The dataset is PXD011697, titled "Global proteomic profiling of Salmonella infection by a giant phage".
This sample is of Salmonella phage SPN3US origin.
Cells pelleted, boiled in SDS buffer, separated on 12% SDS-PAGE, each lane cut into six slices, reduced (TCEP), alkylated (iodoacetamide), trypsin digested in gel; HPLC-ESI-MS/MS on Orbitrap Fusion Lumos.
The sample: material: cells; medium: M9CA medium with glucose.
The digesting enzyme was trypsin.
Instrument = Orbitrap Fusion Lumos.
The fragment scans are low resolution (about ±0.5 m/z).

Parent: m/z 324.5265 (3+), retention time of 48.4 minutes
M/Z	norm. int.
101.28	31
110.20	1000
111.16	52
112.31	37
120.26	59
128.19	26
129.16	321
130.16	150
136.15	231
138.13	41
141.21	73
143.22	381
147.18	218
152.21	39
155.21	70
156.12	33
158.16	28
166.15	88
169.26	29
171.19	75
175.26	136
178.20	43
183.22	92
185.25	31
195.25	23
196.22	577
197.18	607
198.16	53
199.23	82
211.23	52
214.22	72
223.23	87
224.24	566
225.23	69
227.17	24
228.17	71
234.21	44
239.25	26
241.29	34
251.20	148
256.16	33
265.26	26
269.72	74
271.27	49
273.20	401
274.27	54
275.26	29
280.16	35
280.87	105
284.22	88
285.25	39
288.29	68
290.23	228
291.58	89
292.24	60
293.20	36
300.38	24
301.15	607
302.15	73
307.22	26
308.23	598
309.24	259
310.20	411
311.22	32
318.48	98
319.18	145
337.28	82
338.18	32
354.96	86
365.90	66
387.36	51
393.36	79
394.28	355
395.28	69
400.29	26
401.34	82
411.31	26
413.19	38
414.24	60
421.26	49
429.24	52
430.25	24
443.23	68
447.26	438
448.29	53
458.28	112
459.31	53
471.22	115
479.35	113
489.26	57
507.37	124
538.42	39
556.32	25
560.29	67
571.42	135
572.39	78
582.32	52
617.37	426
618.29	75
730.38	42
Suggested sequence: QLLGLHYK - almost certain
Mods: none
Calculated mass: 970.5600 Da
Mass error: -2.4 ppm
Share of listed intensity explained: 33%
Bond coverage: 6 of 7
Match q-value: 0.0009
Taxon: Salmonella phage
Measured neutral mass: 970.558 Da
What each peak is: 110.20 (Imm-H) | 224.24 (y3 2+ or b2-H2O) | 447.26 (y3) | 617.37 (y5) | 310.20 (y2) | 129.16 (y1-H2O) | 136.15 (Imm-Y) | 147.18 (y1) | 507.37 (b5-H2O) | 280.87 (y4 2+) | 337.28 (b3-H2O) | 618.29 (y5 M+1) | 560.29 (y4) | 448.29 (y3 M+1) | 730.38 (y6)